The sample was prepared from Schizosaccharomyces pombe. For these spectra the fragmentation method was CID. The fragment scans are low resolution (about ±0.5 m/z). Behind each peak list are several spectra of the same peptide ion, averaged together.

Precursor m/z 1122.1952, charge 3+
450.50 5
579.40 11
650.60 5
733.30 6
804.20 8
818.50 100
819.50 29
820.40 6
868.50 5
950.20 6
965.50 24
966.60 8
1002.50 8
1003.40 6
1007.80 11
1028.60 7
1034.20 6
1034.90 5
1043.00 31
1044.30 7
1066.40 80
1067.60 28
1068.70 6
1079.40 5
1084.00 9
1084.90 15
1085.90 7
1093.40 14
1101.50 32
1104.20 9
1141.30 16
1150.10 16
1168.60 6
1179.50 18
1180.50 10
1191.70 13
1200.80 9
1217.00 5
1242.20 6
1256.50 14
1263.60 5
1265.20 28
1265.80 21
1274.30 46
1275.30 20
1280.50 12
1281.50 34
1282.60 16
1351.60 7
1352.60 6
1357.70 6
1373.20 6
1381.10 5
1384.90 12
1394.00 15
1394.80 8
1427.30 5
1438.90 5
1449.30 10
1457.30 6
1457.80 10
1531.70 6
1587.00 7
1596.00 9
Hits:
1) LM[Oxidation]DIDQEHLGIPDIEYDATITM[Oxidation]PAAEFQR | 99%
Mods: oxidation on M2 and oxidation on M22; Chemical formula: C146H226N36O51S2; Cleavages seen: 15 of 28; Protein match: Proliferating cell nuclear antigen (pcn1, Q03392); Taxon: Schizosaccharomyces pombe
Marked peaks:
579.40 → y4
818.50 → y7
965.50 → y8
1066.40 → y9
1179.50 → y10
1280.50 → y11
1351.60 → y12
1381.10 → y24(2+)
1438.90 → y25(2+)
1168.60 → b10
1281.50 → b11
868.50 → b15(2+)
950.20 → b16(2+)
1007.80 → b17(2+)
1150.10 → b20(2+)
1200.80 → b21(2+)
1274.30 → b22(2+)
1394.00 → b25(2+)
1531.70 → b27(2+)
1596.00 → b28(2+)
1191.70 → b21-H2O(2+)
1265.20 → b22-H2O(2+)
1449.30 → b26-H2O(2+)
1093.40 → b19(2+) or b9-H2O
819.50 → y7 isotope
966.60 → y8 isotope
1067.60 → y9 isotope
1180.50 → y10 isotope
1282.60 → b11 isotope
1352.60 → y12 isotope